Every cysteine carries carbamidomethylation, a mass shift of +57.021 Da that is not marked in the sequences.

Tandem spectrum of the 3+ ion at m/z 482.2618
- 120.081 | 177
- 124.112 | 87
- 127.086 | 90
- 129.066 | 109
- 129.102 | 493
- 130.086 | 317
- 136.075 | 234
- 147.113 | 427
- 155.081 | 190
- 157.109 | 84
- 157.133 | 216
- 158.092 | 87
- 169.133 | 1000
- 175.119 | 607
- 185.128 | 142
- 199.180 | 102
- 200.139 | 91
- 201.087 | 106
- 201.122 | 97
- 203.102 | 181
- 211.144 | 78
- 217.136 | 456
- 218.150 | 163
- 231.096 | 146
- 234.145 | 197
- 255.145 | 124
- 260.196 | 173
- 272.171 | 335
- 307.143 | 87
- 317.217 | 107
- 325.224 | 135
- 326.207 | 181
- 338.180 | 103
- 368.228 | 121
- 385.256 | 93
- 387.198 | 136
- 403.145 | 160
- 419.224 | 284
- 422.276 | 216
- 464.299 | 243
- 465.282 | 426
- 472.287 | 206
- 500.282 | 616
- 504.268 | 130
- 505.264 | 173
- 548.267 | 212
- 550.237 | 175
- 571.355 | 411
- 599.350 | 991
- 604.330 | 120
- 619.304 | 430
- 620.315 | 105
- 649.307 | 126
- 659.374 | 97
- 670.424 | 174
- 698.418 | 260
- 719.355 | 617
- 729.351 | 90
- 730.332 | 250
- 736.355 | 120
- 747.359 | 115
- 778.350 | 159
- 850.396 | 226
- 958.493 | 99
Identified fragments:
129.102 y1-H2O
130.086 y1-NH3
147.113 y1
234.145 y2
387.198 b3
419.224 y4
472.287 a4
500.282 b4
505.264 b9-NH3++
548.267 y5
571.355 a5
599.350 b5
619.304 y6
670.424 a6
698.418 b6
729.351 y7-H2O
730.332 y7-NH3
747.359 y7
Best hit: RETIVVQAEGQSK [firm]
Molecular formula: C60H105N19O22 | Calculated mass: 1443.7682 Da | Matched intensity: 39% | Source protein: Coiled-coil domain-containing protein 40 (Ccdc40, Q8BI79) | Residues: 1018-1030 | Species: Mus musculus | Observed mass: 1443.764 Da | Residues the ladder does not order: R1-T3, G10-Q11

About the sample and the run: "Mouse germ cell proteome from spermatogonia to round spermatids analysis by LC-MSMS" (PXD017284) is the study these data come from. The sample originates from Mus musculus. The sample: material: male germ cells; time: round spermatids; fraction: fraction 1. Proteins were cut into peptides with trypsin. The measurements used Q Exactive HF as the mass spectrometer and HCD for fragmentation.